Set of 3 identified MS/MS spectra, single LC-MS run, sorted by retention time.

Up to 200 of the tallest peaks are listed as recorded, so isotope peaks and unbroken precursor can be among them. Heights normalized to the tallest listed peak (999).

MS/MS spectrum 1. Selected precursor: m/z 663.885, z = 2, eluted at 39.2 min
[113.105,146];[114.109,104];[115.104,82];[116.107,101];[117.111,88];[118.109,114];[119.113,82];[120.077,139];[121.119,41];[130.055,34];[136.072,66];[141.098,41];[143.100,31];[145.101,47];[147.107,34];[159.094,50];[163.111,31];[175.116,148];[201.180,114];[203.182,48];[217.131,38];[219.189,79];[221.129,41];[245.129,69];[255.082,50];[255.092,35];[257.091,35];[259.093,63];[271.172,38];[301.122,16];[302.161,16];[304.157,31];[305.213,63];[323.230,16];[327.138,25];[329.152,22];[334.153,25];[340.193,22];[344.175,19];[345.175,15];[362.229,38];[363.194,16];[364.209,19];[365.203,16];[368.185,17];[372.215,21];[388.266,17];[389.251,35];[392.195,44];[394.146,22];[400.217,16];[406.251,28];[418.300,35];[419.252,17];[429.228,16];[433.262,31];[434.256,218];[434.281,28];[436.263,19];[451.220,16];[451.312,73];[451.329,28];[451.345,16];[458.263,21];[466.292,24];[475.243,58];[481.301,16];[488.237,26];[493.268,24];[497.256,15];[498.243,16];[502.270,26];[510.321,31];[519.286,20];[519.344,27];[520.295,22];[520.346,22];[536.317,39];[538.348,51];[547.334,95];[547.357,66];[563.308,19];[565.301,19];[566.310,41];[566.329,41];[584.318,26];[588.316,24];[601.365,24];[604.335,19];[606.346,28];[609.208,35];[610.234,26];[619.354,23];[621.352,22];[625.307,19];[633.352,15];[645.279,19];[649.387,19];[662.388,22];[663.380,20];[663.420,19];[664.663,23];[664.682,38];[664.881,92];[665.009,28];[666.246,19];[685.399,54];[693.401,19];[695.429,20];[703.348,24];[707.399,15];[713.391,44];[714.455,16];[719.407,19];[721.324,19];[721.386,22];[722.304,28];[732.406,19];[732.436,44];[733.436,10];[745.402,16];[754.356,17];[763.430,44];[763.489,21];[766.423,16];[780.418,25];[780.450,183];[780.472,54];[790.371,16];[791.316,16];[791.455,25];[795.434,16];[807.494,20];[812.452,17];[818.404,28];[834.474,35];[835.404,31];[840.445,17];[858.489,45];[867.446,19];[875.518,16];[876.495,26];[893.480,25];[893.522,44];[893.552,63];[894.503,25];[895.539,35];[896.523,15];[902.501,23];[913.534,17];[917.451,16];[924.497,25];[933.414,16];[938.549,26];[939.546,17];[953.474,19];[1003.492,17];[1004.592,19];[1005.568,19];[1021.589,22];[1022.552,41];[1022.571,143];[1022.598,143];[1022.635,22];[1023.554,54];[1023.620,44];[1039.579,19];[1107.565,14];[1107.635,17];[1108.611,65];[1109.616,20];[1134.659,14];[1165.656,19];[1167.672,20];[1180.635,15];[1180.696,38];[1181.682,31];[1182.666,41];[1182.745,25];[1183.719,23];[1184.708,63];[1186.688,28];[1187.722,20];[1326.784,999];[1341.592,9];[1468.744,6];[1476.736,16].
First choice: [iTRAQ8plex]-ELPFFTLR
Confidence: 0.90
Mods: an iTRAQ 8-plex tag on the N-terminus | Formula: C57[13C]7H99N14[15N]O15 | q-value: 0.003 | Residues whose order the peaks leave open: P3-F4
Interpreted peaks: [(175.116, "y1"), (389.251, "y3"), (536.317, "y4"), (780.450, "y6"), (893.522, "y7"), (434.256, "b1"), (547.334, "b2"), (791.455, "b4"), (1039.579, "b6"), (271.172, "y2-NH3"), (519.286, "y4-NH3"), (875.518, "y7-H2O"), (876.495, "y7-NH3"), (1134.659, "b7-H2O"), (406.251, "a1"), (519.344, "a2"), (305.213, "intact tag"), (113.105, "tag reporter"), (114.109, "tag reporter"), (115.104, "tag reporter"), (116.107, "tag reporter"), (117.111, "tag reporter"), (118.109, "tag reporter"), (119.113, "tag reporter"), (121.119, "tag reporter")]

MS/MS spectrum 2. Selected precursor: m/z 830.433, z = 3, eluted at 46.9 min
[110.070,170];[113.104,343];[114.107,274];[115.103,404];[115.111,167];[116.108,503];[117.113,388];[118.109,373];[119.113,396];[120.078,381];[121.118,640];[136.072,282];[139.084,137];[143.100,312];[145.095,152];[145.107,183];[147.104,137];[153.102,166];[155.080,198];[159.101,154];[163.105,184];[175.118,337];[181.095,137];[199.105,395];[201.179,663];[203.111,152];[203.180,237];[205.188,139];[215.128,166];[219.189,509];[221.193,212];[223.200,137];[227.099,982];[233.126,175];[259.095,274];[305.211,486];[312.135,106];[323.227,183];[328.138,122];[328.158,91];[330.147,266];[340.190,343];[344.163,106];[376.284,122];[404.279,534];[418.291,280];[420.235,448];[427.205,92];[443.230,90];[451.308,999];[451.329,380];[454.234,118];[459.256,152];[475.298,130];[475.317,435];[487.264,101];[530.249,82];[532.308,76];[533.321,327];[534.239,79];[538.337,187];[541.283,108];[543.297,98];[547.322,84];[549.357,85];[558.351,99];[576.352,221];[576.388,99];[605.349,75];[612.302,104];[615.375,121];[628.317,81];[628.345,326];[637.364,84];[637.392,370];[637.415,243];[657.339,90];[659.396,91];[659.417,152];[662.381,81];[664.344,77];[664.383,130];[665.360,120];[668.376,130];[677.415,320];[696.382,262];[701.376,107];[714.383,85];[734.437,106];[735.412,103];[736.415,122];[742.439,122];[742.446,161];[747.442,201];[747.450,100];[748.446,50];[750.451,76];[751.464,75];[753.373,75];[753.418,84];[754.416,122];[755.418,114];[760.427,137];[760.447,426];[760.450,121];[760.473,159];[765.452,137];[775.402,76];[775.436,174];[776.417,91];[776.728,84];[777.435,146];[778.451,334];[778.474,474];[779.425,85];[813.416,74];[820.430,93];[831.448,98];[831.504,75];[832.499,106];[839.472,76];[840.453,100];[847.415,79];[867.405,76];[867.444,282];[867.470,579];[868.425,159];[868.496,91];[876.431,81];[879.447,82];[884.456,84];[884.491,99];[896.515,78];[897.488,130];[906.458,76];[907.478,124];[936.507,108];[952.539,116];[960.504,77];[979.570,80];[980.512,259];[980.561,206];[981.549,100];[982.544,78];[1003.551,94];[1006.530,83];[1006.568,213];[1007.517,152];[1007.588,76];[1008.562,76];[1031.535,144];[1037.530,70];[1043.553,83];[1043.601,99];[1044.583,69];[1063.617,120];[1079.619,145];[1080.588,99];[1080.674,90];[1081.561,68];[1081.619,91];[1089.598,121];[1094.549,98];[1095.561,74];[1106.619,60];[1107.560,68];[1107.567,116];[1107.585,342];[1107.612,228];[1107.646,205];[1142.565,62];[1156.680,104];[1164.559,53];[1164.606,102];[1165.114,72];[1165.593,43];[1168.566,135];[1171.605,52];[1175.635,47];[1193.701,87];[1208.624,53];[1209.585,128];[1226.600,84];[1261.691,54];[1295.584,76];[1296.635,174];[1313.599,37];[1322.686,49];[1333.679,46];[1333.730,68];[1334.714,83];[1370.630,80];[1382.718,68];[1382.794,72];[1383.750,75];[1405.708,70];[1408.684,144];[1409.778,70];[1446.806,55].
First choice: [iTRAQ8plex]-VATTTPMTPELFMQWK[iTRAQ8plex]
Confidence: 0.90
Mods: an iTRAQ 8-plex tag on the N-terminus and an iTRAQ 8-plex tag on K16 | Formula: C100[13C]14H181N25[15N]2O30S2 | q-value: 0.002 | Residues whose order the peaks leave open: P6-M7, P9-E10, F12-M13
Interpreted peaks: [(451.308, "y1"), (637.392, "y2"), (765.452, "y3"), (1043.553, "y5"), (1382.718, "y8"), (404.279, "b1"), (475.317, "b2"), (677.415, "b4"), (778.451, "b5"), (1006.568, "b7"), (1107.612, "b8"), (1333.679, "b10"), (747.442, "y3-H2O"), (558.351, "b3-H2O"), (659.396, "b4-H2O"), (760.450, "b5-H2O"), (1089.598, "b8-H2O"), (376.284, "a1"), (305.211, "intact tag"), (113.104, "tag reporter"), (114.107, "tag reporter"), (115.103, "tag reporter"), (115.111, "tag reporter"), (116.108, "tag reporter"), (117.113, "tag reporter"), (118.109, "tag reporter"), (119.113, "tag reporter"), (121.118, "tag reporter"), (748.446, "y3-H2O 13C")]
Probably co-isolated: [iTRAQ8plex]-DLYGNIVLSGGSTMFPGIADR [z=3] - y1 175.118, b2 533.321, b3 696.382, y7 775.402, b5 867.444, y14 1408.684

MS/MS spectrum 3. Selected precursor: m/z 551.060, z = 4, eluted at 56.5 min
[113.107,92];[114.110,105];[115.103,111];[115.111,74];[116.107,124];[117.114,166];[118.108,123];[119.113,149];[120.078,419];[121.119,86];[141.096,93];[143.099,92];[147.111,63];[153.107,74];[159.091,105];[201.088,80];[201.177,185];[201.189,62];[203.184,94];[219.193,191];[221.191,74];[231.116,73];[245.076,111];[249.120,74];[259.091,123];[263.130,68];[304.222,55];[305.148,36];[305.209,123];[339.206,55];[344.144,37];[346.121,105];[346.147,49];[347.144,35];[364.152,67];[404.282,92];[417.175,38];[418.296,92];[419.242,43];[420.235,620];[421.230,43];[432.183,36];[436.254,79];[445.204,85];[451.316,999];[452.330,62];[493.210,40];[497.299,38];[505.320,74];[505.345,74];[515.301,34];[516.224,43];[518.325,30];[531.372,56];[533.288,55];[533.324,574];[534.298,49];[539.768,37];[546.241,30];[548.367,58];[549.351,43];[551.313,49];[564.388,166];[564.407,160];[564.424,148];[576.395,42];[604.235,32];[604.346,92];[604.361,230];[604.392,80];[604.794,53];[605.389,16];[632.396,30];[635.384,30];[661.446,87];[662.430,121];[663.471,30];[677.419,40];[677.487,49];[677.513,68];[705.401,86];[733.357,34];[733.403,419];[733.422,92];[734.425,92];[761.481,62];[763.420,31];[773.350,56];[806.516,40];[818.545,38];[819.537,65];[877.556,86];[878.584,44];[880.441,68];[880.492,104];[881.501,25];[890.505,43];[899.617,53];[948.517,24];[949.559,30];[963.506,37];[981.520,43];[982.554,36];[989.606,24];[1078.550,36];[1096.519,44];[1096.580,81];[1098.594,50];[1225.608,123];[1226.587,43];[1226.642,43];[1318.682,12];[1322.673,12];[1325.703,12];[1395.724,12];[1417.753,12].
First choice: [iTRAQ8plex]-DLAEFTDEVAEIIK[iTRAQ8plex]
Confidence: 0.99
Mods: an iTRAQ 8-plex tag on the N-terminus and an iTRAQ 8-plex tag on K14 | Formula: C85[13C]14H161N21[15N]2O32 | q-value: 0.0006 | Residues whose order the peaks leave open: F5-T6, D7-E8
Interpreted peaks: [(451.316, "y1"), (564.407, "y2"), (677.487, "y3"), (806.516, "y4"), (877.556, "y5"), (420.235, "b1"), (533.324, "b2"), (604.361, "b3"), (733.403, "b4"), (981.520, "b6"), (1225.608, "b8"), (963.506, "b6-H2O"), (1078.550, "b7-H2O"), (505.320, "a2"), (344.144, "int(DEV)"), (364.152, "int(FTD)"), (113.107, "tag reporter"), (114.110, "tag reporter"), (115.103, "tag reporter"), (115.111, "tag reporter"), (116.107, "tag reporter"), (117.114, "tag reporter"), (118.108, "tag reporter"), (119.113, "tag reporter"), (121.119, "tag reporter")]

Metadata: The sample material stems from Arachis hypogaea. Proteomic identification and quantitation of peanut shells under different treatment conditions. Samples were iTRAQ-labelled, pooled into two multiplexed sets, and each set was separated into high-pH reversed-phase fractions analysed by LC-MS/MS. Recorded for this sample: run type: fraction series; material: shell; extract: high-pH reversed-phase peptide fraction; itraq channels: mixed treatment conditions. Proteins were proteolysed with trypsin. The data come from TripleTOF 5600.